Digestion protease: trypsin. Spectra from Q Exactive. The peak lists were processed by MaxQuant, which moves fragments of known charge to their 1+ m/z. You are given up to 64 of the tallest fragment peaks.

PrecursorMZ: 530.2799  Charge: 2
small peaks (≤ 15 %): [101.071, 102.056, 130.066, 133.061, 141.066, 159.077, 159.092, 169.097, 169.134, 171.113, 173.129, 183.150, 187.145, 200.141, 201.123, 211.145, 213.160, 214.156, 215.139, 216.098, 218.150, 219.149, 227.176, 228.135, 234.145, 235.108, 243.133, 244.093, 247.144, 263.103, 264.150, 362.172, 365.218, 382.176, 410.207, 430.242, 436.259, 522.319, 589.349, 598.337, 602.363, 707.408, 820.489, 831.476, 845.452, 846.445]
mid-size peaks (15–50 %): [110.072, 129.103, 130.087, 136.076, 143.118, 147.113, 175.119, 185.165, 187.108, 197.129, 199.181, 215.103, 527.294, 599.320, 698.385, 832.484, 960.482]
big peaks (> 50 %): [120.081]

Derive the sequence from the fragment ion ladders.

The precursor has m/z 530.2799 and charge 2+, which gives a neutral mass of 1058.545 Da.

The y ions, taken from the C-terminus, build up from water plus a proton (19.018):
y1 147.113: +128.095 = K
y2 218.150: +71.037 = A
y3 365.218: +147.068 = F
y4 436.259: +71.041 = A
y5 599.320: +163.061 = Y
y6 698.385: +99.065 = V
y7 845.452: +147.067 = F
y8 960.482: +115.030 = D
Mass difference, last y ion to MH+: 99.07 = V

b ions in order from the N-terminus, measured from a proton (1.007):
b2 215.103: +214.096 = a gap consistent with D + V
b3 362.172: +147.069 = F

Peptide match VDFVYAFAK; calc. mass 1058.544 Da.

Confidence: confident, 99%
Fragment annotation: 120.081 imm(F); 129.103 y1-18; 599.320 y5; 136.076 imm(Y); 147.113 y1; 215.103 b2; 130.087 y1-17; 187.108 a2; 698.385 y6; 960.482 y8; 219.149 int(FV-28); 365.218 y3; 235.108 int(YA); 845.452 y7; 218.150 y2; 201.123 y2-17; 263.103 int(DF); 382.176 int(YAF); 362.172 b3; 436.259 y4; 410.207 int(FVY); 247.144 int(FV); 200.141 y2-18